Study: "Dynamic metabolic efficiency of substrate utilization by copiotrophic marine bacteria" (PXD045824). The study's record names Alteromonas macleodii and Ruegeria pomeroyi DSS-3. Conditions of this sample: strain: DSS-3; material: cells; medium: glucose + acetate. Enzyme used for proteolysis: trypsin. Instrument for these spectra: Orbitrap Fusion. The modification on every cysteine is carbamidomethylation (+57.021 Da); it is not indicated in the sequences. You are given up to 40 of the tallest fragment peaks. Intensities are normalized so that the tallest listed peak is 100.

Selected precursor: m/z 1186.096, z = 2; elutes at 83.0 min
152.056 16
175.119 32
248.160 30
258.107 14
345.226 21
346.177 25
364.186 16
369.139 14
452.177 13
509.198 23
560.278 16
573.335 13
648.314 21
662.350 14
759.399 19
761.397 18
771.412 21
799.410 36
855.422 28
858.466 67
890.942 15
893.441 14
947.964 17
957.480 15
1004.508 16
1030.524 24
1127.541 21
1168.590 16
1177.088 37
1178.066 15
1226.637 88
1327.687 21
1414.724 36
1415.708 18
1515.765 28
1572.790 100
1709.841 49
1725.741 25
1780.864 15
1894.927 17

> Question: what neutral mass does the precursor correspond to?
Neutral mass: 2370.177 Da; formula: (m/z − 1.00728) × 2.

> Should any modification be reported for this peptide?
Negative.

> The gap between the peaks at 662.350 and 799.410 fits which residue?
The residue matching the gap of 137.060 is histidine (H), residue mass 137.059.

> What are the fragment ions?
m/z 1572.790: y16
m/z 1226.637: y12
m/z 858.466: y8
m/z 1709.841: y17
m/z 1177.088: prec-H2O²⁺
m/z 1414.724: y14
m/z 799.410: b7
m/z 175.119: y1
m/z 855.422: y17²⁺
m/z 1515.765: y15
m/z 346.177: b3-H2O
m/z 1030.524: y10
m/z 1127.541: b11-H2O
m/z 771.412: a7
m/z 1327.687: y13
m/z 345.226: y3
m/z 759.399: y7
m/z 947.964: y19²⁺
m/z 1894.927: y19
m/z 364.186: b3
m/z 1004.508: y20²⁺
m/z 1780.864: y18
m/z 890.942: y18²⁺
m/z 957.480: b9
m/z 662.350: b6
m/z 573.335: y5

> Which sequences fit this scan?
ISYINAHGTSTPVGDVGEVEAVR (prob. 99%)

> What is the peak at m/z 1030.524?
That's y10 at m/z 1030.524, in other words the last 10 residues (GDVGEVEAVR), charge 1+.